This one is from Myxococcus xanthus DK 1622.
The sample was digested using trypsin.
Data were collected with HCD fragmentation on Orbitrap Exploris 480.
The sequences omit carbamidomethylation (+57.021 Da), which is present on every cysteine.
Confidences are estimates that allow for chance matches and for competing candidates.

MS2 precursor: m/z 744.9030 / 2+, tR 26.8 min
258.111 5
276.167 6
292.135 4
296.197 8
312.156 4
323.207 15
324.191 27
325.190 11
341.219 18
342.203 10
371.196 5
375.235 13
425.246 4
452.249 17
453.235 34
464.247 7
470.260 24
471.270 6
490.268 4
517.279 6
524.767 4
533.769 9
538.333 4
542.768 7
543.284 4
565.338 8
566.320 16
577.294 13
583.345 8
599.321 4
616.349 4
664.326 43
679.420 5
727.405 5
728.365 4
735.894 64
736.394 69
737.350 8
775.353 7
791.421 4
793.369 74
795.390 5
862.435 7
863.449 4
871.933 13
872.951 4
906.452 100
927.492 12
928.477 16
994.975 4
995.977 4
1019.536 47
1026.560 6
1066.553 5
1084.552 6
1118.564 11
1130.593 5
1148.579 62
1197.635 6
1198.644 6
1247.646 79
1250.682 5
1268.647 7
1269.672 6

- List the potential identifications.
  1) QIVEILESSDVTR, 90%

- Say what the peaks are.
  276.167 -> y2+, 323.207 -> b3-H2O+, 324.191 -> b3-NH3+, 341.219 -> b3+, 342.203 -> int IVE, 375.235 -> y3+, 452.249 -> b4-H2O+, 453.235 -> b4-NH3+, 470.260 -> b4+, 565.338 -> b5-H2O+, 566.320 -> b5-NH3+, 577.294 -> y5+, 583.345 -> b5+, 664.326 -> y6+, 735.894 -> precursor-H2O++, 736.394 -> precursor-H2O++ M+1, 775.353 -> y7-H2O+, 793.369 -> y7+, 906.452 -> y8+, 1019.536 -> y9+, 1148.579 -> y10+, 1247.646 -> y11+

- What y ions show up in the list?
  y2, y3, y5, y6, y7, y8, y9, y10 and y11.

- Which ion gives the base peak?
  mz=906.452; ion=y8+; description=the last 8 residues (LESSDVTR), charge 1+